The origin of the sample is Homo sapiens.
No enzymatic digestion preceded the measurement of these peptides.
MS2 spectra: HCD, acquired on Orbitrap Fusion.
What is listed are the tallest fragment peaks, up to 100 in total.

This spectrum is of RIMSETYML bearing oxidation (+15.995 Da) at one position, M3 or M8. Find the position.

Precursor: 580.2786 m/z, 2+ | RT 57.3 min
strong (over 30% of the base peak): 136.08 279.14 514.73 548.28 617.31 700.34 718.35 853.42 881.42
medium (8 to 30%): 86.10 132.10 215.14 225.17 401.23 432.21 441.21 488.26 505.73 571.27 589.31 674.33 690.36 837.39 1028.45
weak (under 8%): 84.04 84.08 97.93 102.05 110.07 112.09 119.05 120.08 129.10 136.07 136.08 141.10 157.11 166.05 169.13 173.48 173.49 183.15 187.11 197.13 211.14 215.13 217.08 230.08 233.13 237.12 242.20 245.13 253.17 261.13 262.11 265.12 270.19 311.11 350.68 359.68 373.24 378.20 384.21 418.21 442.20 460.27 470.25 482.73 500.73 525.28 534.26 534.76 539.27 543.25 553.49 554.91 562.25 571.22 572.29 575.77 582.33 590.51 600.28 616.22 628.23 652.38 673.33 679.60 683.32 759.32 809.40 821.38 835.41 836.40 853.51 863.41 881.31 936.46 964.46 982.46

The modification is placed on M8, which gives RIMSETYM[Oxidation]L. The observation of y2 at 279.14, b6 at 718.35 and b7 at 881.42 is consistent with M8 and inconsistent with M3.

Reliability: 99%
Fragment matches: {"84.04": "immonium E-H2O", "86.10": "immonium L/I", "102.05": "immonium E", "112.09": "immonium R-NH3", "132.10": "y1", "136.08": "immonium Y", "215.14": "y2-CH4SO", "217.08": "int(SE)", "237.12": "int(TY-CO)", "242.20": "a2", "245.13": "int(IM)", "253.17": "b2-NH3", "261.13": "y2-H2O", "265.12": "int(TY)", "270.19": "b2", "279.14": "y2", "311.11": "int(YM[Oxidation])", "350.68": "b6-H2O++", "359.68": "b6++", "373.24": "a3", "378.20": "y3-CH4SO", "384.21": "b3-NH3", "401.23": "b3", "432.21": "b7-H2O++", "441.21": "b7++", "442.20": "y3", "460.27": "a4", "470.25": "b4-H2O", "488.26": "b4", "505.73": "b8-H2O++", "514.73": "b8++", "543.25": "y4", "548.28": "precursor-CH4SO++", "571.27": "precursor-H2O++", "589.31": "a5", "600.28": "b5-NH3", "617.31": "b5", "690.36": "a6", "700.34": "b6-H2O", "718.35": "b6", "759.32": "y6", "853.42": "a7", "863.41": "b7-H2O", "881.42": "b7", "964.46": "b8-CH4SO", "1028.45": "b8"}